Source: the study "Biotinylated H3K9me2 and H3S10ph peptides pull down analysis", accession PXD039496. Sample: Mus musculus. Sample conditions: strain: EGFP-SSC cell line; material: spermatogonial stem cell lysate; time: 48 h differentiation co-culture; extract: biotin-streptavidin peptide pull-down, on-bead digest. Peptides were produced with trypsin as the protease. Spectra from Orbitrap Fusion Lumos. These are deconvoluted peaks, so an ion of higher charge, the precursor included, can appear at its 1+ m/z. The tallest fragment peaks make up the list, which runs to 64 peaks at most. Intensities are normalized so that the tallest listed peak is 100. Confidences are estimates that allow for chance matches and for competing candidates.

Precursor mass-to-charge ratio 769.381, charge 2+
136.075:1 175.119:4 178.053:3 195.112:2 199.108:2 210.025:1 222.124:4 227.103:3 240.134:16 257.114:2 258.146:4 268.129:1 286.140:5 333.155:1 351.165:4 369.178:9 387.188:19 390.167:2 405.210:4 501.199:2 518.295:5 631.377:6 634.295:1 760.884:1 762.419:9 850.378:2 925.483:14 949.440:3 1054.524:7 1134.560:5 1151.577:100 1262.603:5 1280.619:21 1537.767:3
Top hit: EKEPEYMLLTER, 99%
From protein: Double-stranded RNA-binding protein Staufen homolog 1 (Stau1, Q9Z108)
Precursor neutral mass: 1536.747 Da
Order not shown by the fragments: E1-K2, T10-E11
Fragment annotation:
136.075 1 immonium Y
175.119 4 y1
178.053 3 unassigned
195.112 2 unassigned
199.108 2 int(EP-CO)
210.025 1 unassigned
222.124 4 unassigned
227.103 3 int(EP)
240.134 16 b2-H2O
257.114 2 unassigned
258.146 4 b2
268.129 1 unassigned
286.140 5 unassigned
333.155 1 unassigned
351.165 4 unassigned
369.178 9 b3-H2O
387.188 19 b3
390.167 2 int(PEY)
405.210 4 y3
501.199 2 unassigned
518.295 5 y4
631.377 6 y5
634.295 1 int(PEYML)
760.884 1 unassigned
762.419 9 y6
850.378 2 unassigned
925.483 14 y7
949.440 3 unassigned
1054.524 7 y8
1134.560 5 y9-NH3
1151.577 100 y9
1262.603 5 y10-H2O
1280.619 21 y10
1537.767 3 parent